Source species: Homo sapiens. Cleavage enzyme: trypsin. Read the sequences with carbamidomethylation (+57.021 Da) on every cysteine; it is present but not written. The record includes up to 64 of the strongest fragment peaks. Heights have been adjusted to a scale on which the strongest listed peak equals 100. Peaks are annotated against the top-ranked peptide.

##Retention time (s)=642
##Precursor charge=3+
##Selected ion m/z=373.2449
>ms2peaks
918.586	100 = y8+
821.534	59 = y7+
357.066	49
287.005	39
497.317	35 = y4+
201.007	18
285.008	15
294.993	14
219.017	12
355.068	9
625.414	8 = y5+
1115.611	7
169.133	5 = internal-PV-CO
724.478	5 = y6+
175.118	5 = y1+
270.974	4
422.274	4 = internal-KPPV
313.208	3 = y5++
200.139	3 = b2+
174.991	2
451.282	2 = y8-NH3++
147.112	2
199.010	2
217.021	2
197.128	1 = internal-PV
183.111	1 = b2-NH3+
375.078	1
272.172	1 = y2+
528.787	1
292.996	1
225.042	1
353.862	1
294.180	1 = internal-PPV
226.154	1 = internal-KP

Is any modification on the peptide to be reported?
No, there is none to report.

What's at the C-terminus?
Arginine (R)

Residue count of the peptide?
10 residues long.

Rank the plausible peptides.
AKPPVKPKPR
ID confidence: 0.99

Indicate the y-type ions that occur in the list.
y1, y2, y4, y5, y6, y7 and y8.

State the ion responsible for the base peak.
The ion y8+ accounts for m/z 918.586: the last 8 residues (PPVKPKPR), charge 1+.